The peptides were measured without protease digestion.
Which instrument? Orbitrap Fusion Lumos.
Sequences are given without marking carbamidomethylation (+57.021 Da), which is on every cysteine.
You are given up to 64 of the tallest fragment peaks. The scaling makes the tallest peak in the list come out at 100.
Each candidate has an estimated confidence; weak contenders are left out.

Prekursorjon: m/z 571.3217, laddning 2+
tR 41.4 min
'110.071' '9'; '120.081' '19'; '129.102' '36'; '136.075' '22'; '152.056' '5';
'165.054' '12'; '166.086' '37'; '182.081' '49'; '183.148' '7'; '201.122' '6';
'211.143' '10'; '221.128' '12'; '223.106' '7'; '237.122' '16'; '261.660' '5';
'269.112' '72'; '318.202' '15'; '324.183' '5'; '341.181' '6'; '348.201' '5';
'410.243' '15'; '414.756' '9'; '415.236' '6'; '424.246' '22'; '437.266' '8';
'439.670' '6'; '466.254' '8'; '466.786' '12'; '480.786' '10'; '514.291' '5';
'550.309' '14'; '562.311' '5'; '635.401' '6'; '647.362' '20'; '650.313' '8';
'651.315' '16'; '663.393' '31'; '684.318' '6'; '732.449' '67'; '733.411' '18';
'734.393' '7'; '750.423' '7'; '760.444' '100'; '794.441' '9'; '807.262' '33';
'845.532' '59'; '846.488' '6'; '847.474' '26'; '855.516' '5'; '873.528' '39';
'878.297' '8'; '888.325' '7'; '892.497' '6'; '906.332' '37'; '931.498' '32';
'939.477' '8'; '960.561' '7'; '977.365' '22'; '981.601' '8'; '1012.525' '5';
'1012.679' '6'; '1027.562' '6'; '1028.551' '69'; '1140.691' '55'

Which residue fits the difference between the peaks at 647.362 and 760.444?
The interval measures 113.082 and matches leucine or isoleucine (L/I), residue mass 113.084.

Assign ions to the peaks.
182.081  y1 +Y
269.112  y2 +S
794.441  y7
931.498  y8 +H
466.254  y8^2
1028.551  y9 +P
211.143  b2 +LP
348.201  b3 +H
647.362  b6 +KGN
324.183  b6^2
760.444  b7 +I
873.528  b8 +L
437.266  b8^2
960.561  b9 +S
480.786  b9^2
855.516  b8-H2O
183.148  a2
732.449  a7
845.532  a8
562.311  p-H2O^2
201.122  int LS
110.071  imm(H)
136.075  imm(Y)

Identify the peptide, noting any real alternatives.
LPHKGNILSY
Match probability: 0.99
Runners-up: none